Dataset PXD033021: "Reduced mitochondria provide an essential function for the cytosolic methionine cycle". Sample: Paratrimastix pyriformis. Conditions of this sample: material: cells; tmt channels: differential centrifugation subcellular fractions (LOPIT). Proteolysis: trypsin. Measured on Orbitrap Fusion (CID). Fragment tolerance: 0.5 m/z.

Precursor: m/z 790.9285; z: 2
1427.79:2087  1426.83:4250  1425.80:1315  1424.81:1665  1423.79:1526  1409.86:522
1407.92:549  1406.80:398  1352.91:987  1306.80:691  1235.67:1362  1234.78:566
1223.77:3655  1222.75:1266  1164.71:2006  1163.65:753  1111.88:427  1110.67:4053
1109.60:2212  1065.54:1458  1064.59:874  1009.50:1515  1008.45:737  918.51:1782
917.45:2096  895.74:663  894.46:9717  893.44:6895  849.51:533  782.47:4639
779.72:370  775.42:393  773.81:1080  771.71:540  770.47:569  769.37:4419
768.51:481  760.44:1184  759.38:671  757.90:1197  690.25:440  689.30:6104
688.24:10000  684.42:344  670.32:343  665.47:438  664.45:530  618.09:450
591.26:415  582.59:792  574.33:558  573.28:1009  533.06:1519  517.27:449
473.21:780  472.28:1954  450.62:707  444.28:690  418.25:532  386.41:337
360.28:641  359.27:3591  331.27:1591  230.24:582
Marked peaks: a1 331.27, b1 359.27, b1 M+1 360.28, y4 418.25, a2 444.28, b2 472.28, b2 M+1 473.21, y5 517.27, b3 573.28, y6 664.45, b4-H2O 670.32, b4 688.24, y7-NH3 775.42, y8 893.44, b6 917.45, y9 1008.45, b7 1064.59, y10 1109.60, b8 1163.65, y11 1222.75, b9 1234.78, b11 1406.80
Likeliest peptide: (+229.16)-EITDTQFVAATR (secure)
Error: +1.0 ppm; Backbone bonds with an ion: 9 of 11; Protein's organism: Paratrimastix pyriformis; Cleavage: one end was not made by the enzyme; Stretches of unproven order: T5-Q6, A10-T11